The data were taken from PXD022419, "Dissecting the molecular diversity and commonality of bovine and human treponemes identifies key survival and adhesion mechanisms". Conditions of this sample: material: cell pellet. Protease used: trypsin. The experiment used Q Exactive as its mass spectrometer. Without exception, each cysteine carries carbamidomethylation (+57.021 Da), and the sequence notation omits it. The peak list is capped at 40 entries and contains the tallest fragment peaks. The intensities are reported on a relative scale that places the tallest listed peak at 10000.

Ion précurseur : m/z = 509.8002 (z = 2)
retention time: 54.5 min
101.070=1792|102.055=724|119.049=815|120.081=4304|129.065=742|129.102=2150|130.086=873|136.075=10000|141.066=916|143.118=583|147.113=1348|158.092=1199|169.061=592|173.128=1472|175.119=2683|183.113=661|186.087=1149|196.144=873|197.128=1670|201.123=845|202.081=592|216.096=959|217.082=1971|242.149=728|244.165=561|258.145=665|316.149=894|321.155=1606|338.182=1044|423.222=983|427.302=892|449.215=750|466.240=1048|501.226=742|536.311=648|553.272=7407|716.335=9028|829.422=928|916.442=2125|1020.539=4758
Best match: QIQILFEK
Estimated confidence: 0.99
Formula: C48H79N11O13
Error: -0.0 ppm
Share of listed intensity explained: 19%
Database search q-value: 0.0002
From protein: CpXC domain-containing protein (HMPREF9195_01897, A0AA87NP76)
Residues: 147-154
Fragment matches: F immonium (120.081); y(1)-18 (129.102); a(1) (101.070); y(1) (147.113); y(3) (423.222); y(1)-17 (130.086); b(2) (242.149); E immonium (102.055); y(2)-18 (258.145); y(4) (536.311)
Further peaks fit a co-eluting peptide: ANSEVLSIYSQYR (3+, m/z 510.59): y(1) (175.119); b(2) (186.087); y(2) (338.182); y(3) (466.240); y(4) (553.272); y(5) (716.335); y(6) (829.422)